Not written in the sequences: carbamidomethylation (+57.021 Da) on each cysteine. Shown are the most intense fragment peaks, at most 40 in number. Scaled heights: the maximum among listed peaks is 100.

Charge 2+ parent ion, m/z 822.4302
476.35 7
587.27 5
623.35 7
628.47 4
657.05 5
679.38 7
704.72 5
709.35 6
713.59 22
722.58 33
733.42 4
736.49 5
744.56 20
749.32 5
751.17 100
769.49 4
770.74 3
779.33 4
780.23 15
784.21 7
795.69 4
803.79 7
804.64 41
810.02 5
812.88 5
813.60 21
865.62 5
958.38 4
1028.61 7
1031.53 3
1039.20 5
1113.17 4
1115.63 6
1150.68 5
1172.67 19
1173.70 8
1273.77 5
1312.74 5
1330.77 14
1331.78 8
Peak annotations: 476.35: y4; 623.35: y5 +F; 736.49: y6 +L; 865.62: y7 +E; 1028.61: y8 +Y; 1115.63: y9 +S; 1172.67: y10 +G; 1273.77: y11 +T; 1330.77: y12 +G; 722.58: y13++ +L; 1312.74: y12-H2O; 713.59: y13-H2O++; 1150.68: b11-H2O; 813.60: precursor-H2O++; 1173.70: y10 isotope; 1331.78: y12 isotope
Putative peptide: SLLGTGSYELFTLDK (secure, 99%)
Elemental formula: C75H118N16O25
Theoretical neutral mass: 1642.8454 Da
Error: +0.3 ppm
Share of listed intensity explained: 39%
Cleavages seen: 10 of 14
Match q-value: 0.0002
Protein: Histone deacetylase interacting domain-containing protein (CHLRE_03g180800v5, A0A2K3DXQ9)
Location: 961-975
Protein's organism: Chlamydomonas reinhardtii
Neutral mass: 1642.846 Da
Order not fixed by the main ion series: S1-L2, T12-K15

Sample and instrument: Derived from Chlamydomonas reinhardtii. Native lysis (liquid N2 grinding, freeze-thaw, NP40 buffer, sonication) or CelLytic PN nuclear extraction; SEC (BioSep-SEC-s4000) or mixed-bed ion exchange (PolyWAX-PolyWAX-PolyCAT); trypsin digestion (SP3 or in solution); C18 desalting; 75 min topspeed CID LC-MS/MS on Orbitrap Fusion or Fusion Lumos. Conditions of this sample: run type: fraction series; strain: UTEX 2337 (cell wall-less); material: whole cells; extract: nuclear extract (CelLytic PN kit); method: size exclusion fractionation (BioSep-SEC-s4000), Orbitrap Fusion; fraction: 27. Protease used: trypsin. Fragment tolerance: 0.5 m/z.